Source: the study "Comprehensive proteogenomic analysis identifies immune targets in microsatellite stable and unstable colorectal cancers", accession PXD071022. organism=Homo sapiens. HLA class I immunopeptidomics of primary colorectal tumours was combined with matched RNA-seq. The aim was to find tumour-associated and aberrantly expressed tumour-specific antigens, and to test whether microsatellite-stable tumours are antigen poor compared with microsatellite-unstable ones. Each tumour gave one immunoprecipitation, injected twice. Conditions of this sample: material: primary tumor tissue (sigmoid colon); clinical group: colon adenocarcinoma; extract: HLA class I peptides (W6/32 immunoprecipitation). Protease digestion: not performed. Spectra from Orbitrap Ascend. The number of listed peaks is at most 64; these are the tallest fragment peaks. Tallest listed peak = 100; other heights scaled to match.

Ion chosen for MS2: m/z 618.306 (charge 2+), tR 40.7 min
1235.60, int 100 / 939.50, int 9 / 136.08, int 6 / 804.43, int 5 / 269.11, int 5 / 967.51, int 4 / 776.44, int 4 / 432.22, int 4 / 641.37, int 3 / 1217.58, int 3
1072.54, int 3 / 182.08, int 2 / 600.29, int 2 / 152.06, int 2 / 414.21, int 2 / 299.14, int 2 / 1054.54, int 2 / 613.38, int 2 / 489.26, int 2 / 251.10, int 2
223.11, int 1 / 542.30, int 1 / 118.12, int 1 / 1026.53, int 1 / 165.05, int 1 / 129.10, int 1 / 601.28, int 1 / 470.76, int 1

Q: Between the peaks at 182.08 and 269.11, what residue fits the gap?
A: Measured gap 87.03 versus residue mass 87.03: a match to serine (S).

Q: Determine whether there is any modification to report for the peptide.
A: None.

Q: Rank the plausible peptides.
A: REQKVYYSY - almost certain, 99%

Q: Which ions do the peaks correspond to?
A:
182.08 y1
269.11 y2
414.21 b3
542.30 b4
641.37 b5
804.43 b6
967.51 b7
1054.54 b8
251.10 y2-H2O
613.38 a5
776.44 a6
939.50 a7
1026.53 a8
136.08 imm(Y)

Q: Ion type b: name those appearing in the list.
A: b3, b4, b5, b6, b7 and b8.

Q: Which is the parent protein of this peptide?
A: Tuftelin-interacting protein 11 (TFIP11, Q9UBB9), residues 274 to 282.

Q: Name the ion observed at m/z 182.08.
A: m/z 182.08 is identified as y1, representing the last residue (Y), charge 1+.